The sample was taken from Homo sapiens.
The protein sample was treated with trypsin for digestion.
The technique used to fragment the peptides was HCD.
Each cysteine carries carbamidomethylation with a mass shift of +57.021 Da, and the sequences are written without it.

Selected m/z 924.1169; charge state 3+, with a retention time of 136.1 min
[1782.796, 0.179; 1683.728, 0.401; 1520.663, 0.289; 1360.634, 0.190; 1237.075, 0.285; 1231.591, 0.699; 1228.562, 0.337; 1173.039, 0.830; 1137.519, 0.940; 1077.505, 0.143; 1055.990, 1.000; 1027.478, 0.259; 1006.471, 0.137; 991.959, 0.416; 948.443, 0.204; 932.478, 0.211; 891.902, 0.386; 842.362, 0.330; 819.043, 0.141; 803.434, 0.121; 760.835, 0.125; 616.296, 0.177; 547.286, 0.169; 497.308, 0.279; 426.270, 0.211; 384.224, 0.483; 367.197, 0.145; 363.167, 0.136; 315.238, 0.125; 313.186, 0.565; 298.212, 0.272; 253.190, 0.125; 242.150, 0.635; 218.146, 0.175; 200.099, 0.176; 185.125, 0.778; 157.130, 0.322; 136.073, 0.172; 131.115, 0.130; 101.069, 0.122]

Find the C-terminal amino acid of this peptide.
K (lysine).

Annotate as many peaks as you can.
242.150  internal IQ
298.212  b3
313.186  internal AIQ
363.167  internal QAY
384.224  internal AIQA
426.270  b4
497.308  b5
616.296  y11^2
760.835  y13^2
803.434  y7
842.362  y14^2
891.902  y15^2
932.478  y8
948.443  y16^2
991.959  y17^2
1027.478  y18^2
1055.990  y19^2
1137.519  y20^2
1173.039  y21^2
1228.562  y22-NH3^2
1231.591  y11
1237.075  y22^2
1360.634  y12
1520.663  y13
1683.728  y14
1782.796  y15

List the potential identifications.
{"LAIQAYGASIVYCEPSDESRENVAK": "secure, 99%"}

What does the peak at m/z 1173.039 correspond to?
Identity of m/z 1173.039: y21^2 - the last 21 residues (AYGASIVYCEPSDESRENVAK), charge 2+.

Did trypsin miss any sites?
The enzyme failed to cut after R20, giving a count of 1.